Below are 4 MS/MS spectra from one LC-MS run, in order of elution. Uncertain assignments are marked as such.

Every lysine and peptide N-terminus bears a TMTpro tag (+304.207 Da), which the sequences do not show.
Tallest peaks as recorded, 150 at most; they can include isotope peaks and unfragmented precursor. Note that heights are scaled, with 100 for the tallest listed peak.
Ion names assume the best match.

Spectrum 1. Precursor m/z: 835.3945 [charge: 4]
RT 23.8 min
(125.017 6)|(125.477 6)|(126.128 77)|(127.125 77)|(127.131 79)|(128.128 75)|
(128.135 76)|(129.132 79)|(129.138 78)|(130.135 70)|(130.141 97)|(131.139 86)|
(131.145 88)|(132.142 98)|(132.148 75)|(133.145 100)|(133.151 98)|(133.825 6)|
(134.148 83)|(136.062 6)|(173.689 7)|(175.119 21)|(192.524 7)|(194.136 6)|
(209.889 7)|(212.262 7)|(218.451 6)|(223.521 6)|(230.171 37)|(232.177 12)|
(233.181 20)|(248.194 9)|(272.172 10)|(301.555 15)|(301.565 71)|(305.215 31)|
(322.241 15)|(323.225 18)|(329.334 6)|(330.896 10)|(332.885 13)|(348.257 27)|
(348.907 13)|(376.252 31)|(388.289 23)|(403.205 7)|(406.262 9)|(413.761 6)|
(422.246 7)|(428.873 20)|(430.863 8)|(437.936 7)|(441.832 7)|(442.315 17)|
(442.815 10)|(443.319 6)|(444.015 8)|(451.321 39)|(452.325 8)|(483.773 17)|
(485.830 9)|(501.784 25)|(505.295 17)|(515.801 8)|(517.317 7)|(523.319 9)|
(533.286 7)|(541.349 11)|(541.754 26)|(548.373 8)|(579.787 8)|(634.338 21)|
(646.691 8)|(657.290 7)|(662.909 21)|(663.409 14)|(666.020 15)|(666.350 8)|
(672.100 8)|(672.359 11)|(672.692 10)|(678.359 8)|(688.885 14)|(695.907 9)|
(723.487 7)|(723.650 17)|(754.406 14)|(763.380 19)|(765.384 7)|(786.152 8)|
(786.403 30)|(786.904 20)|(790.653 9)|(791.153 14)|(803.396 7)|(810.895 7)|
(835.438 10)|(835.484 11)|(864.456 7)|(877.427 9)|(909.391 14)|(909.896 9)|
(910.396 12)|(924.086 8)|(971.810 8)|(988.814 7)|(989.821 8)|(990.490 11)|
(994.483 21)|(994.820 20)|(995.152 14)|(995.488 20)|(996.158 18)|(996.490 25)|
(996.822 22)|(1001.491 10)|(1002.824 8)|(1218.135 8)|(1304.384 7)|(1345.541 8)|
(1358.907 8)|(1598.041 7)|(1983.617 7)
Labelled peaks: y1 = 451.32, y2^2+ = 442.32, y3^2+ = 485.83, y6^2+ = 662.91, b1 = 376.25, b2 = 505.30, b3 = 634.34, b4 = 763.38, b6 = 877.43, y4-H2O^2+ = 541.35, a1 = 348.26, whole tag = 305.22, reporter = 126.13, reporter = 127.13, reporter = 127.13, reporter = 128.13, reporter = 128.14, reporter = 129.13, reporter = 129.14, reporter = 130.14, reporter = 130.14, reporter = 131.14, reporter = 131.15, reporter = 132.14, reporter = 132.15, reporter = 133.15, reporter = 133.15, reporter = 134.15, y2^2+ iso1 = 442.82, y2^2+ iso2 = 443.32, y1 iso1 = 452.33, y6^2+ iso1 = 663.41
Peptide candidates:
1) AEEEGGSEEEGS(ph)DRS(ph)PQESKK at M+1: 50%
2) AEEEGGS(ph)EEEGSDRS(ph)PQESKK at M+1: 25%
3) AEEEGGS(ph)EEEGS(ph)DRSPQESKK at M+1: 5%
4) AEEEGGSEEEGSDRS(ph)PQES(ph)KK at M+1: 5%
The site of the modification is ambiguous.

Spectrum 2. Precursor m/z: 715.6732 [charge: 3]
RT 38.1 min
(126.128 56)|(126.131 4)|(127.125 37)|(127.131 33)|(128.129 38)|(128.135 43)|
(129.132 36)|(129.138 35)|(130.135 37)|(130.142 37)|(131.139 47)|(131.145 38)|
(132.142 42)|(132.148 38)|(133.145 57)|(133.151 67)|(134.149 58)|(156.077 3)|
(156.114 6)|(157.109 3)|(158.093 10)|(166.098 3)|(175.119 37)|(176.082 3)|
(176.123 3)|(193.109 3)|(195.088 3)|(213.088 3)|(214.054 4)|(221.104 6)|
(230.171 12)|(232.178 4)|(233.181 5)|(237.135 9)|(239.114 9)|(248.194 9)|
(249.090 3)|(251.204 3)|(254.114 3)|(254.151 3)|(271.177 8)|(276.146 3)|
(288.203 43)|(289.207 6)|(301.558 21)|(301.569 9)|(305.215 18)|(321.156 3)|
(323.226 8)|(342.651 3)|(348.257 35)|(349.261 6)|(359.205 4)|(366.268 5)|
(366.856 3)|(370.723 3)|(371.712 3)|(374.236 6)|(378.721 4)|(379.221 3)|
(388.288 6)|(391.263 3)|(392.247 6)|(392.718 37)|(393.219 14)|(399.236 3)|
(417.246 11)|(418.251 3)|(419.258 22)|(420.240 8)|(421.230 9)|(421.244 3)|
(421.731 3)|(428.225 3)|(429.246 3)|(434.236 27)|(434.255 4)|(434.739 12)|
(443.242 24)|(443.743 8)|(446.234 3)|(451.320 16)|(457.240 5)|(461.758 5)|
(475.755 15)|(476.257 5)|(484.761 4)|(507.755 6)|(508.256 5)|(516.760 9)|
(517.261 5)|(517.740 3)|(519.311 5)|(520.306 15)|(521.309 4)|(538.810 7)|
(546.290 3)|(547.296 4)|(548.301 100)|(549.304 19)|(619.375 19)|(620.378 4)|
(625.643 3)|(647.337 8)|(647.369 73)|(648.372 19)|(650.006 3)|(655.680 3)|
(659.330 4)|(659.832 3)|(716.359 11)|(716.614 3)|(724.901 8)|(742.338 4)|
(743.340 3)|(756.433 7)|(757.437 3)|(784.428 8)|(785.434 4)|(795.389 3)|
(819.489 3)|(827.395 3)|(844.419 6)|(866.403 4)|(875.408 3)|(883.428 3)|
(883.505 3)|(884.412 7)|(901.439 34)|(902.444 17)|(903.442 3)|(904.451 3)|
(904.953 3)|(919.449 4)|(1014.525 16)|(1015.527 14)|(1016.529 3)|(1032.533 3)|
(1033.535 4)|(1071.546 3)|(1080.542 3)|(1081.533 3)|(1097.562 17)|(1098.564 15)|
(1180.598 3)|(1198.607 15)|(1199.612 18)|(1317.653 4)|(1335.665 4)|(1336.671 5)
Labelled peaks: y1 = 175.12, y2 = 288.20, y3 = 417.25, y4 = 546.29, y5 = 647.34, b1 = 419.26, b2 = 548.30, b3 = 647.37, b4 = 784.43, b4^2+ = 392.72, b5^2+ = 443.24, b6^2+ = 516.76, y1-H2O = 157.11, y1-NH3 = 158.09, y2-NH3 = 271.18, y3-H2O = 399.24, y7-H3PO4 = 844.42, y8-H3PO4 = 901.44, y9-H3PO4 = 1014.53, b5-H2O^2+ = 434.24, b6-H2O^2+ = 507.76, a1 = 391.26, a2 = 520.31, a3 = 619.38, a4 = 756.43, HT-H2O internal = 221.10, VH internal = 237.14, HT internal = 239.11, TM(ox) internal = 249.09, whole tag = 305.22, reporter = 126.13, reporter = 126.13, reporter = 127.13, reporter = 127.13, reporter = 128.13, reporter = 128.14, reporter = 129.13, reporter = 129.14, reporter = 130.14, reporter = 130.14, reporter = 131.14, reporter = 131.15, reporter = 132.14, reporter = 132.15, reporter = 133.15, reporter = 133.15, reporter = 134.15, y1 iso1 = 176.12, y2 iso1 = 289.21, b4^2+ iso1 = 393.22, y3 iso1 = 418.25, b5-H2O^2+ iso1 = 434.74, b5^2+ iso1 = 443.74, b6-H2O^2+ iso1 = 508.26, b6^2+ iso1 = 517.26, a2 iso1 = 521.31, y4 iso1 = 547.30, b2 iso1 = 549.30, a3 iso1 = 620.38, b3 iso1 = 648.37, a4 iso1 = 757.44, b4 iso1 = 785.43, y8-H3PO4 iso1 = 902.44, y8-H3PO4 iso2 = 903.44, y8-H3PO4 iso3 = 904.45, y9-H3PO4 iso1 = 1015.53, y9-H3PO4 iso2 = 1016.53
Peptide candidates:
1) NEVHTM(ox)LGQS(ph)TEEIR at M+1: 85%
2) NEVHT(ph)M(ox)LGQSTEEIR at M+1: 15%
The site of the modification is ambiguous.
Molecular formula: C79[13C]7H144N23[15N]2O34PS; Bonds covered: 11 of 14

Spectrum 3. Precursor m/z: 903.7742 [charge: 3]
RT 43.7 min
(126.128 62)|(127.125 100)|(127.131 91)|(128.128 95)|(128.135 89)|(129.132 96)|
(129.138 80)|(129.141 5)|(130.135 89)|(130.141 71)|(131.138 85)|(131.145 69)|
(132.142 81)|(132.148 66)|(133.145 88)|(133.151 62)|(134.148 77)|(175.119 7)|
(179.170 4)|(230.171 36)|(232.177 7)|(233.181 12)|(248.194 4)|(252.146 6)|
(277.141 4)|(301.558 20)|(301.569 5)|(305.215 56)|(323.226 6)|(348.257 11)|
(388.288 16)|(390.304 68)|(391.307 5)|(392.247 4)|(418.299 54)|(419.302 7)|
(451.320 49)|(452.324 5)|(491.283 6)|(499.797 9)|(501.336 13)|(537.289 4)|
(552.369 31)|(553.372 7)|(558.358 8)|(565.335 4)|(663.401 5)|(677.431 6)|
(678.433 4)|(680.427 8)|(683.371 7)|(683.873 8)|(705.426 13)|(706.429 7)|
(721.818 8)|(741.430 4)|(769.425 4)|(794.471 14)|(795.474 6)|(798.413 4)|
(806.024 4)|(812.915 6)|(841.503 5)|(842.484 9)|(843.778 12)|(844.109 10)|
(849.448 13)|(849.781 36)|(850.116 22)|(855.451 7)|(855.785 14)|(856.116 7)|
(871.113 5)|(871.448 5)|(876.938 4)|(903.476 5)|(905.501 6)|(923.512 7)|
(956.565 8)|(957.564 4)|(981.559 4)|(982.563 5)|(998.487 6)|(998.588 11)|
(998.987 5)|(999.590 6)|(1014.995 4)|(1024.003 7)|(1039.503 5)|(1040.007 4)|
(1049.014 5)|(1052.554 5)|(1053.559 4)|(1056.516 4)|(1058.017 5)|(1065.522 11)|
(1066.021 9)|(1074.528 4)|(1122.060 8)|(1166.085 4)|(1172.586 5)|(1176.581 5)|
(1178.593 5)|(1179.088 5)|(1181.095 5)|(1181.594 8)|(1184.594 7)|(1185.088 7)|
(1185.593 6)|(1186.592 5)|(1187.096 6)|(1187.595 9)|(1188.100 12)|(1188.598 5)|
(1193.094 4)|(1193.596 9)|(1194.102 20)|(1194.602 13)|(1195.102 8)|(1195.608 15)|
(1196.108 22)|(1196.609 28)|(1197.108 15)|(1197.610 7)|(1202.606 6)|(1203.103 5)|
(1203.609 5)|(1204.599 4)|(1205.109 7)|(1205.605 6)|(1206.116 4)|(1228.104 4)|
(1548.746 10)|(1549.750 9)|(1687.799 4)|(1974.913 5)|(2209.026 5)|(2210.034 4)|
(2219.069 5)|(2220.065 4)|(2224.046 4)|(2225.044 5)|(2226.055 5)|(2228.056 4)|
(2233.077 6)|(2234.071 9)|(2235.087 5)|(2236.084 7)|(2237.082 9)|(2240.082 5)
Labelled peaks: y1 = 451.32, y2 = 552.37, y3 = 680.43, y4 = 794.47, y5 = 923.51, y6 = 1052.55, y7 = 1181.59, b1 = 418.30, b2 = 565.34, b4 = 769.43, y3-NH3 = 663.40, y5-H2O = 905.50, y12-H3PO4 = 1548.75, b2-CH4SO = 501.34, b3-CH4SO = 558.36, b4-CH4SO = 705.43, b5-CH4SO = 842.48, b6-CH4SO = 998.59, a1 = 390.30, a4 = 741.43, whole tag = 305.22, reporter = 126.13, reporter = 127.13, reporter = 127.13, reporter = 128.13, reporter = 128.14, reporter = 129.13, reporter = 129.14, reporter = 129.14, reporter = 130.14, reporter = 130.14, reporter = 131.14, reporter = 131.15, reporter = 132.14, reporter = 132.15, reporter = 133.15, reporter = 133.15, reporter = 134.15, a1 iso1 = 391.31, b1 iso1 = 419.30, y1 iso1 = 452.32, y2 iso1 = 553.37, b4-CH4SO iso1 = 706.43, y4 iso1 = 795.47, b6-CH4SO iso1 = 999.59, y6 iso1 = 1053.56, y12-H3PO4 iso1 = 1549.75
Peptide candidates:
1) IM(ox)GFHRPGSGS(ph)EEENQTK at M+1: 60%
2) IM(ox)GFHRPGS(ph)GSEEENQTK at M+1: 35%
The site of the modification is ambiguous.

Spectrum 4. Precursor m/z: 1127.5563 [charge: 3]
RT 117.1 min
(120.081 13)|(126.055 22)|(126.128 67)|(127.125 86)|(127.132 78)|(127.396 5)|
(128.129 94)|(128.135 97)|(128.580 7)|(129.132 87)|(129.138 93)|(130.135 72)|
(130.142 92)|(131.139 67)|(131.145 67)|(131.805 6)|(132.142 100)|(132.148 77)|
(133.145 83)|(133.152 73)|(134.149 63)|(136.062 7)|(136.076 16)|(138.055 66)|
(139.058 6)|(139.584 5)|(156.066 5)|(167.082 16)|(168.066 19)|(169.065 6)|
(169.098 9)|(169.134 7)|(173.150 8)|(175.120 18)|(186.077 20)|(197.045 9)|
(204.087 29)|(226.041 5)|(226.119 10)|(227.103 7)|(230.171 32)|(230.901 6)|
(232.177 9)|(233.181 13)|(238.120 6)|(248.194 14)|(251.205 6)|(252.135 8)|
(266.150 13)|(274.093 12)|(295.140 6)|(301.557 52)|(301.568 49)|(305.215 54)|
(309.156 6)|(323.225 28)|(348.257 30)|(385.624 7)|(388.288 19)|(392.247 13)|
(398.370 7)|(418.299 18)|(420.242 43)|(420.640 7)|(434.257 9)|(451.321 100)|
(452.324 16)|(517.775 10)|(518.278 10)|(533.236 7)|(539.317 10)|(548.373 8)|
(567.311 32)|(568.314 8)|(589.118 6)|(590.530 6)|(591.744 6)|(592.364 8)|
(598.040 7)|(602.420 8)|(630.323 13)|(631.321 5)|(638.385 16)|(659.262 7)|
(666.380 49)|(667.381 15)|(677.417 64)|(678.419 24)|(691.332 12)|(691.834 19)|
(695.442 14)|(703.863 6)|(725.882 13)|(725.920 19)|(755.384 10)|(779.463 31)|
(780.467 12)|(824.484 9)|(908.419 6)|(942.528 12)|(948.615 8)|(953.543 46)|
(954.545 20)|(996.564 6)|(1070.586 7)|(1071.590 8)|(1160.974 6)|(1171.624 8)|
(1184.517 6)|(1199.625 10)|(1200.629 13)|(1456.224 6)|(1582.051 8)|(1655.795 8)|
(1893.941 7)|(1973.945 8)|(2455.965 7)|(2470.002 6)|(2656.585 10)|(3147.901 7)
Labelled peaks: y1 = 451.32, y3 = 677.42, y4 = 824.48, b1 = 420.24, b2 = 567.31, b3 = 666.38, b4 = 779.46, b5 = 942.53, b6 = 1070.59, b7 = 1199.63, y6-NH3^2+ = 518.28, a1 = 392.25, a2 = 539.32, a3 = 638.39, Imm-F = 120.08, Imm-Y = 136.08, whole tag = 305.22, reporter = 126.13, reporter = 127.13, reporter = 127.13, reporter = 128.13, reporter = 128.14, reporter = 129.13, reporter = 129.14, reporter = 130.14, reporter = 130.14, reporter = 131.14, reporter = 131.15, reporter = 132.14, reporter = 132.15, reporter = 133.15, reporter = 133.15, reporter = 134.15, y1 iso1 = 452.32, b2 iso1 = 568.31, b3 iso1 = 667.38, y3 iso1 = 678.42, b4 iso1 = 780.47, b6 iso1 = 1071.59, b7 iso1 = 1200.63
Peptide candidates:
1) DFVIYQEPNVS(ph)PSHVTENNFPEK at M+2: 20%
2) DFVIYQEPNVS(ph)PSHVTENN(deam)FPEK at M+1: 20%
3) DFVIYQEPNVS(ph)PSHVTEN(deam)NFPEK at M+1: 15%
4) DFVIYQEPNVSPSHVT(ph)ENNFPEK at M+2: 10%

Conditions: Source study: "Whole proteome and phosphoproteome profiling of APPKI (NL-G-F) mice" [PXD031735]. Organism(s): Mus musculus. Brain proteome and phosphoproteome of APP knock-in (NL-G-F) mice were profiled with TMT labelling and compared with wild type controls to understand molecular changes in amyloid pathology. Cleaved with trypsin. Note that the data were acquired on Q Exactive HF with HCD fragmentation.